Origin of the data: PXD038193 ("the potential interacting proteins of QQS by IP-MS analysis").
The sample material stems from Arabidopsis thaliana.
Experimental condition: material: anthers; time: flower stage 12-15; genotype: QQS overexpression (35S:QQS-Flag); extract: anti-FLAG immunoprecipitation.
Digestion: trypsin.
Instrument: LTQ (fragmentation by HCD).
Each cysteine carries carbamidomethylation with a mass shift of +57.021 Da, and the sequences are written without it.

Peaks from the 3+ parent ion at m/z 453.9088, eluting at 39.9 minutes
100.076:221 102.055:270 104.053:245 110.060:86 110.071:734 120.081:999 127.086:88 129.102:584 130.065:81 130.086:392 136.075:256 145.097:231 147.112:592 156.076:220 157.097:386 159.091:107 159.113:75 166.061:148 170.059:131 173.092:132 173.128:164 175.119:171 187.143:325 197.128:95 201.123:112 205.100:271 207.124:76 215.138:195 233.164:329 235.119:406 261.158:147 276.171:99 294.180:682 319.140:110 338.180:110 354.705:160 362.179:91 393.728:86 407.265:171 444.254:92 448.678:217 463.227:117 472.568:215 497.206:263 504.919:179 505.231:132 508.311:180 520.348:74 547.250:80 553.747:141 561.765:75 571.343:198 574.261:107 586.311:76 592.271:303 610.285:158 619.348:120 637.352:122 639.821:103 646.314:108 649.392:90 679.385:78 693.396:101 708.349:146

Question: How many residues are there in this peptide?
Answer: 11 residues in total.

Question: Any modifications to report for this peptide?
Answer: Negative.

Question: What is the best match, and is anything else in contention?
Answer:
  ELHTEIETIFK: 0.99

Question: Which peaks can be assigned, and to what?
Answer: y1 (147.112), y2 (294.180), y3 (407.265), y4 (508.311), y5 (637.352), b5 (610.285), y1-H2O (129.102), y1-NH3 (130.086), y2-H2O (276.171), y5-H2O (619.348), b3-H2O (362.179), b4-H2O (463.227), b5-H2O (592.271), a1 (102.055), a2 (215.138), H immonium (110.071), F immonium (120.081)